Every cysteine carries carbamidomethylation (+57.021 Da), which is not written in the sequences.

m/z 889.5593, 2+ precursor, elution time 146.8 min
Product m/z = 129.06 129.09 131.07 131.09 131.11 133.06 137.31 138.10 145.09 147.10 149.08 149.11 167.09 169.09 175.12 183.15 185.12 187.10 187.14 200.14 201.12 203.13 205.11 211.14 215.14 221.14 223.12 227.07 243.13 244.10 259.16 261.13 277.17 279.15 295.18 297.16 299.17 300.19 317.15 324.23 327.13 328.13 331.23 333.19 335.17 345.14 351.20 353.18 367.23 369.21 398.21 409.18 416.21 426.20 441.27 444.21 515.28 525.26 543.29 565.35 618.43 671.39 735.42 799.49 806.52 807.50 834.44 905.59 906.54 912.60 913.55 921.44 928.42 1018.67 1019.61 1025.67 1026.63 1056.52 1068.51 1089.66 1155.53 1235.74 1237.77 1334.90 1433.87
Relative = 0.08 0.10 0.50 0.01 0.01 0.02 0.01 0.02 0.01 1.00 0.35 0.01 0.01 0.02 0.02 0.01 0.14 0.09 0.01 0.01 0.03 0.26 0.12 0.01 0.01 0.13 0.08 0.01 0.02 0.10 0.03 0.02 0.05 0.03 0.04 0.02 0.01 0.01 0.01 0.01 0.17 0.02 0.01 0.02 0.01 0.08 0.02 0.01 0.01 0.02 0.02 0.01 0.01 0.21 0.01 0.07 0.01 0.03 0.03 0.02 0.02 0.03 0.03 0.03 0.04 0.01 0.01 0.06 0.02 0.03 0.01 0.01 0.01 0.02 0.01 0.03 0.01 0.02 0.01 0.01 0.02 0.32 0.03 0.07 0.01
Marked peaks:
y2-H2O: 200.14
y2-NH3: 201.12
b2-NH3: 227.07
b2: 244.10
a3: 317.15
b3-H2O: 327.13
y3: 331.23
b3: 345.14
b4-H2O: 426.20
b4: 444.21
a5: 515.28
b5-H2O: 525.26
b5: 543.29
b7-H2O: 735.42
y8: 799.49
y9: 912.60
y10: 1025.67
b10-H2O: 1089.66
y13: 1334.90
Candidate: DQTVVPILLQGLAVLAK
Estimated probability: 0.99
Also possible: none found
Molecular formula: C82H144N20O23
Error: +18.4 ppm
Taxon: Homo sapiens
Observed mass: 1777.104 Da
Stretches of unproven order: D1-Q2, P6-I7, Q10-V14, L15-K17

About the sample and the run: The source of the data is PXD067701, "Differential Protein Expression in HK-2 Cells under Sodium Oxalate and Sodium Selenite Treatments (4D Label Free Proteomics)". The sample was sourced from Homo sapiens. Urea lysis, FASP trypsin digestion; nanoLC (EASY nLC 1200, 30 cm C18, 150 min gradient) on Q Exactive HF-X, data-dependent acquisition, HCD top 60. Conditions of this sample: strain: HK-2; material: cells. Digestion was done with trypsin. The method of fragmentation was HCD.